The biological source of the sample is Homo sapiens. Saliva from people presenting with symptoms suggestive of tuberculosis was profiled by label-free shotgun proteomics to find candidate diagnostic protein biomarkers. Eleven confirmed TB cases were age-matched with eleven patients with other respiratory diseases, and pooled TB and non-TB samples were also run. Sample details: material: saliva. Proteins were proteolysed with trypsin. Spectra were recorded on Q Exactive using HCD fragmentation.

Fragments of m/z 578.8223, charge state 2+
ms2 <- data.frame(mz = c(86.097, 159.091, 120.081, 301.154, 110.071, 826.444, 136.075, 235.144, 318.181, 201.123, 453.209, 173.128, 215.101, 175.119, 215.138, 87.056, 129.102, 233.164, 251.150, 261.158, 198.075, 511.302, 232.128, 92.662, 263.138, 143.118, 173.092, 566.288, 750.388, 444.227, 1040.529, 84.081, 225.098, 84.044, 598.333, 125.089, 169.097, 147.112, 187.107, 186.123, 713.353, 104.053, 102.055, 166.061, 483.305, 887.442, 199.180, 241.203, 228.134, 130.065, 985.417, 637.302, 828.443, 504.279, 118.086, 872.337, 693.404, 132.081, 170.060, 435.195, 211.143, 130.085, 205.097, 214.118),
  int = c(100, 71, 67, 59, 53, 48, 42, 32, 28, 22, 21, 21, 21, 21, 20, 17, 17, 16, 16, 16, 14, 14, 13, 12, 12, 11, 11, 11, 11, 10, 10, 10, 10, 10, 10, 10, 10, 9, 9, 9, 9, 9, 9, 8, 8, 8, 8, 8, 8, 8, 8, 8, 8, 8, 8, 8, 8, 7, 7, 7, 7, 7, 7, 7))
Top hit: IFIHSLDVNV
Assignment confidence: 0.99
Alternatives: none
Calculated mass: 1155.6288 Da
Error: +1.1 ppm
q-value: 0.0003
Cleavage: one end was not made by the enzyme
Annotated peaks: 118.086 y(1), 232.128 y(2), 261.158 b(2), 511.302 b(4), 598.333 b(5), 826.444 b(7), 214.118 y(2)-H2O, 215.101 y(2)-NH3, 693.404 b(6)-H2O, 233.164 a(2), 483.305 a(4), 453.209 HSLD internal, 86.097 immonium L/I, 87.056 immonium N, 110.071 immonium H, 120.081 immonium F